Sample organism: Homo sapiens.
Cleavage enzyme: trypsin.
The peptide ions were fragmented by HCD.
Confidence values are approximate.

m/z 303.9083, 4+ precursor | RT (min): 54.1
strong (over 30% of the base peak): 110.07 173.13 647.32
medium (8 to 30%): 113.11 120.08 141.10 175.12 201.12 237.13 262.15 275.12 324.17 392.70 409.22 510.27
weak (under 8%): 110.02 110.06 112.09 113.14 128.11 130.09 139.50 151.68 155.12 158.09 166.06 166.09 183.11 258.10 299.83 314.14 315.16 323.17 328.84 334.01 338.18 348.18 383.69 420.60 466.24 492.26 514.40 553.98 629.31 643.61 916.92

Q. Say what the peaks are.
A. imm H = 110.07, imm R-NH3 = 112.09, imm F = 120.08, y1-NH3 = 158.09, y1 = 175.12, a2 = 201.12, y2 = 262.15, HH internal = 275.12, y7+++ = 299.83, y5-H2O++ = 315.16, y5++ = 324.17, y8+++ = 328.84, SIH internal = 338.18, y6-H2O++ = 383.69, y6++ = 392.70, y3 = 409.22, y4-H2O = 492.26, y4 = 510.27, y5-H2O = 629.31, y5 = 647.32

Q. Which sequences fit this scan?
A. DLSIHHTFSR
Reliability: confident
Other contenders: nothing close